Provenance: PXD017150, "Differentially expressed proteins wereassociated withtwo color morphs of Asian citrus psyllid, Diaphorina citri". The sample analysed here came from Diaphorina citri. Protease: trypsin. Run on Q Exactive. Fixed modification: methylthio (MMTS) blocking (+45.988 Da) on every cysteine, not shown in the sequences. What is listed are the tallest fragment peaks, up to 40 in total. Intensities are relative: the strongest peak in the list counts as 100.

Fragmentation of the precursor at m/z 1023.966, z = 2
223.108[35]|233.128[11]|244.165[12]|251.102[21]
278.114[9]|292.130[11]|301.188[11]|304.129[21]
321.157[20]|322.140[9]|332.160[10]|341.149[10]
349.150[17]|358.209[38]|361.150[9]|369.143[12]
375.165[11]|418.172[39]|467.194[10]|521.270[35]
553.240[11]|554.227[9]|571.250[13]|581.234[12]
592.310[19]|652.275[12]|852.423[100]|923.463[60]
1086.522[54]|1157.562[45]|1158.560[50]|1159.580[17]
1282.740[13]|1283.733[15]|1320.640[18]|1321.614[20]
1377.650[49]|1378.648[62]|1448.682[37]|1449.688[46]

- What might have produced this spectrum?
  SYAGGYAGYAYAPYAYGGPK
Match confidence: 99%
Competing matches: none found

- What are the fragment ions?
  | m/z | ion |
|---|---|
| 852.423 | y8 |
| 1378.648 | y13 M+1 |
| 923.463 | y9 |
| 1086.522 | y10 |
| 1158.560 | y11 M+1 |
| 1377.650 | y13 |
| 1449.688 | y14 M+1 |
| 1157.562 | y11 |
| 418.172 | b5-H2O |
| 358.209 | y4 |
| 1448.682 | y14 |
| 521.270 | y5 |
| 223.108 | a2 |
| 251.102 | b2 |
| 304.129 | b3-H2O |
| 592.310 | y6 |
| 1320.640 | y12 |
| 349.150 | internal-YAGG |
| 652.275 | b7-H2O |
| 581.234 | b6-H2O |
| 244.165 | y2 |
| 301.188 | y3 |
| 375.165 | internal-YGGP |
| 292.130 | internal-YAG |
| 332.160 | internal-YAP |
| 361.150 | b4-H2O |
| 322.140 | b3 |
| 278.114 | internal-GGY |

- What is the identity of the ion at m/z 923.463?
  At m/z 923.463 the ion is y9, which denotes the last 9 residues (APYAYGGPK), charge 1+.

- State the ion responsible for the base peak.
  m/z 852.423 represents y8, namely the last 8 residues (PYAYGGPK), charge 1+.